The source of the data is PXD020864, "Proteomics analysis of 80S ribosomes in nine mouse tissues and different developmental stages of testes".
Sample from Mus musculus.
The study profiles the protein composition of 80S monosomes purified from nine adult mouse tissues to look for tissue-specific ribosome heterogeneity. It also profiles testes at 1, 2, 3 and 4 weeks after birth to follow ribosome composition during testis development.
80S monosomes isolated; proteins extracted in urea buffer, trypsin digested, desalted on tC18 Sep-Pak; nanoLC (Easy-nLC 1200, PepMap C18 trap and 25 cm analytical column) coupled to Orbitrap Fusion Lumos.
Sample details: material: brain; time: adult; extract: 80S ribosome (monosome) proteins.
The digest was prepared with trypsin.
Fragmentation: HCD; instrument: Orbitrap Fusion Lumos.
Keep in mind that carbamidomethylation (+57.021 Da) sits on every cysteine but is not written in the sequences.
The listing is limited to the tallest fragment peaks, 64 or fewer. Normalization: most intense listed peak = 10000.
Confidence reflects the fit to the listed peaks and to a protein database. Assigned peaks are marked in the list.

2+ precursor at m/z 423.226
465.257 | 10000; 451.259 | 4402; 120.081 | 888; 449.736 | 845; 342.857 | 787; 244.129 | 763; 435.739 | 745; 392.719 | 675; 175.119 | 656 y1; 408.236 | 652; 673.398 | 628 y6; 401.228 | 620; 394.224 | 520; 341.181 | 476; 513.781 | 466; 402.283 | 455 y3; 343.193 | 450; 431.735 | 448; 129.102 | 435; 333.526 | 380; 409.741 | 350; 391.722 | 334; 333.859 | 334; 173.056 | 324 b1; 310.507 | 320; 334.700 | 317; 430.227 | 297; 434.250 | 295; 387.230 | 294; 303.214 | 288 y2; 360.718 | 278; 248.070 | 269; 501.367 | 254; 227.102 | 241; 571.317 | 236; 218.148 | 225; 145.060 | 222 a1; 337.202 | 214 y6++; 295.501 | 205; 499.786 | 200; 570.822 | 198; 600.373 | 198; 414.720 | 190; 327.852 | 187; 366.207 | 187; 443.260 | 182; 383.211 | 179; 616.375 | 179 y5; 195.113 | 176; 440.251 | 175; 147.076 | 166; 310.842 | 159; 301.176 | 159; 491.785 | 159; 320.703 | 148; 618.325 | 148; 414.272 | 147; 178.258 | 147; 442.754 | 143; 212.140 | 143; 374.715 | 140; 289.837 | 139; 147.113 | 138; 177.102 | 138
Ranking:
1. [Carbamyl]-EGDVVKR [low, 40%]
2. something else [low, 60%]
Measured neutral mass: 844.437 Da